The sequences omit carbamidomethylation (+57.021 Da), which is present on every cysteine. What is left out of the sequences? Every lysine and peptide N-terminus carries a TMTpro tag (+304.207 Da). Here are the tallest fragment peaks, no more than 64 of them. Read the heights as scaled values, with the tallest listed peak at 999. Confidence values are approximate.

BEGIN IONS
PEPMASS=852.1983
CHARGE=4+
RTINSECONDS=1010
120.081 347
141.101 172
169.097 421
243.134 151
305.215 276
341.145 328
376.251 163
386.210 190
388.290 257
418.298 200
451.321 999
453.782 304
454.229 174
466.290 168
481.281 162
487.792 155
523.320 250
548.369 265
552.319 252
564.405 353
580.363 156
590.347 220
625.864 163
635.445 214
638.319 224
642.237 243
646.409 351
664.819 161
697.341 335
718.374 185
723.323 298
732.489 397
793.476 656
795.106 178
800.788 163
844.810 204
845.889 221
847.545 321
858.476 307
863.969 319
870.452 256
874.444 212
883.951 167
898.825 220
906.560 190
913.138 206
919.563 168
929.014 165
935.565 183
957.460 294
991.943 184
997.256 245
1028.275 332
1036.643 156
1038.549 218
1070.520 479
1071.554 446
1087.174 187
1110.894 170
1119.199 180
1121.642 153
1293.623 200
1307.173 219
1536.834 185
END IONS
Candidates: {"IVEFLQSFDEITAM(ox)TGDGVNDAPALK": "90%"}
Chemical formula: C139[13C]14H243N31[15N]4O49S
Theoretical neutral mass: 3404.7671 Da
Precursor error: -0.9 ppm
Intensity explained: 27%
Bond coverage: 9 of 25
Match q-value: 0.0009
Protein match: Sarcoplasmic/endoplasmic reticulum calcium ATPase 2 (ATP2A2, P16615)
Taxon: Homo sapiens
Precursor neutral mass: 3404.764 Da
Stretches of unproven order: V2-E3, Q6-S7, F8-A22
Peak identities: 120.081 F immonium | 305.215 cleaved tag | 418.298 b1 | 451.321 y1 | 564.405 y2 | 635.445 y3 | 646.409 b3 | 732.489 y4 | 793.476 b4 | 906.560 b5 | 1121.642 b7 | 1307.173 y22^2

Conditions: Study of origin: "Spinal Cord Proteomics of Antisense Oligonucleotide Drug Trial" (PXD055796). Organism: Homo sapiens. Experimental condition: run type: fraction series; material: spinal cord tissue; extract: high-pH reversed-phase peptide fraction; fraction: 05. Digestion was done with trypsin. For these measurements the instrument was Orbitrap Astral and fragmentation was done by HCD.